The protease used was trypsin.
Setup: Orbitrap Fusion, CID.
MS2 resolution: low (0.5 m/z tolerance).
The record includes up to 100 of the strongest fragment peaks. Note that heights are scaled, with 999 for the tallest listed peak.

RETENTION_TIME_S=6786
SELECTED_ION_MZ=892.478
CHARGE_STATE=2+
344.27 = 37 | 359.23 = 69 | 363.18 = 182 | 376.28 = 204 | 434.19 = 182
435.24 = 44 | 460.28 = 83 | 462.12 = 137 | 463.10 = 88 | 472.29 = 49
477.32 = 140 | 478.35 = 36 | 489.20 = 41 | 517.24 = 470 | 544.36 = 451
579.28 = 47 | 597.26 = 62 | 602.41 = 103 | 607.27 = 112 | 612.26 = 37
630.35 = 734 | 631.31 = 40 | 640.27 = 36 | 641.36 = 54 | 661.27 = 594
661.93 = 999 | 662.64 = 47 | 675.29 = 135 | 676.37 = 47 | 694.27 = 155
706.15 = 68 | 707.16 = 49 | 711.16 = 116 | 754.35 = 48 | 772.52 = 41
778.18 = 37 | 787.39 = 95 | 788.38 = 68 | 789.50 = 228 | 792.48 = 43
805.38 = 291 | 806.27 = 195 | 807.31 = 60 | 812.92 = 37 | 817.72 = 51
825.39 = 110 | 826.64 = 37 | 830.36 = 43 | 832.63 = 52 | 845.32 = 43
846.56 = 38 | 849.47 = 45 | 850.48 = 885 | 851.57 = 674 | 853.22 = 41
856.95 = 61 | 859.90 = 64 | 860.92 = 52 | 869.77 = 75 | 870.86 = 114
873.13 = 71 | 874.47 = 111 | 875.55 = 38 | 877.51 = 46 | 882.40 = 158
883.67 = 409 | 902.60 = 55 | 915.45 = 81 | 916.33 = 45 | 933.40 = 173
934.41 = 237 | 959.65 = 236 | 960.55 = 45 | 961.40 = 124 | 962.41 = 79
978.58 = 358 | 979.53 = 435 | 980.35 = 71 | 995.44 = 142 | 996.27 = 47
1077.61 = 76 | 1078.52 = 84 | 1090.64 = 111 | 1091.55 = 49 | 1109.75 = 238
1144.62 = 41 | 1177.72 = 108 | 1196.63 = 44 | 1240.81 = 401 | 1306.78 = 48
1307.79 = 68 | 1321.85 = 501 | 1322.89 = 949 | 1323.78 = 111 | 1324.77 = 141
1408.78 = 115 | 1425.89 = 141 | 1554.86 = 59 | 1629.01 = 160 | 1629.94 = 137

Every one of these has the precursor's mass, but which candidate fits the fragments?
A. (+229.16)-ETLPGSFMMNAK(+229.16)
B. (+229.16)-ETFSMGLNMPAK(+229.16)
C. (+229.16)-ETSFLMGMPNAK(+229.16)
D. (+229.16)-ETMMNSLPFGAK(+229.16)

The answer is (+229.16)-ETFSMGLNMPAK(+229.16), option B. Matching the b and y ions to the spectrum gives 8 for A, 21 for B, 14 for C and 8 for D.

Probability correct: 99%
Fragment annotation: {"376.28": "y1 +K(+229.16)", "544.36": "y3 +PA", "789.50": "y5 +NM", "902.60": "y6 +L", "959.65": "y7 +G", "1090.64": "y8 +M", "1177.72": "y9 +S", "1324.77": "y10 +F", "1425.89": "y11 +T", "359.23": "b1 +(+229.16)-E", "460.28": "b2 +T", "607.27": "b3 +F", "694.27": "b4 +S", "825.39": "b5 +M", "882.40": "b6 +G", "995.44": "b7 +L", "1240.81": "b9 +NM", "772.52": "y5-17", "1306.78": "y10-18", "1307.79": "y10-17", "1408.78": "b11 or y11-17", "883.67": "precursor-18^2", "960.55": "y7 isotope", "996.27": "b7 isotope"}